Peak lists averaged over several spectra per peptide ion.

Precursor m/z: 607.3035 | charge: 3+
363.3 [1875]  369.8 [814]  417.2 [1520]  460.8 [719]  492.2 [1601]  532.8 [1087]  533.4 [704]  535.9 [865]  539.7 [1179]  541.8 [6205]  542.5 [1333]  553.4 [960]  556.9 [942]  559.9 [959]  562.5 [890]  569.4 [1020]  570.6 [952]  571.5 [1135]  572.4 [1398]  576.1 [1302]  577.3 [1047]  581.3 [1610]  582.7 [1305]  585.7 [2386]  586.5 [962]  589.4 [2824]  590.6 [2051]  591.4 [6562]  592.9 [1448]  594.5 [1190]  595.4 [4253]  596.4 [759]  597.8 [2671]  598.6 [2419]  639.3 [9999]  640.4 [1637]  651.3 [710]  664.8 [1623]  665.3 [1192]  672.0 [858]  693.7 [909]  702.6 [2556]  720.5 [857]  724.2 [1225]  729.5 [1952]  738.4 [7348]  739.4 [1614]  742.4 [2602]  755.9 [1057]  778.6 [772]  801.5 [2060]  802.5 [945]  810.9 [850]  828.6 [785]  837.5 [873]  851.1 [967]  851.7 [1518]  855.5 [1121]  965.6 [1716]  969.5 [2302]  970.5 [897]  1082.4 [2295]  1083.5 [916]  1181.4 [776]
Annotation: 639.3 y_5, 738.4 y_6, 591.4 b_11++, 541.8 b_10++, 589.4 y_10++, 742.4 b_7, 702.6 y_12++, 969.5 b_9, 1082.4 b_10, 729.5 b_13++, 363.3 y_3, 965.6 y_8, 640.4 y_5 isotope, 664.8 b_12++, 739.4 y_6 isotope, 492.2 y_4, 417.2 b_4, 539.7 y_9++, 855.5 b_8, 1083.5 b_10 isotope, 970.5 b_9 isotope, 837.5 b_15++ or b_8-H2O, 720.5 b_13-H2O++ or y_6-H2O, 828.6 b_15-H2O++, 1181.4 b_11
Suggested sequence: AEDTPEVLNLVFESEK (99%)
Modifications: none
Elemental formula: C80H126N18O30
Monoisotopic mass: 1818.8887 Da
Protein: Proliferating cell nuclear antigen (pcn1, Q03392)

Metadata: The sample is from Schizosaccharomyces pombe. For these spectra the fragmentation method was CID. Fragment masses are of low resolution, good to about 0.5 m/z.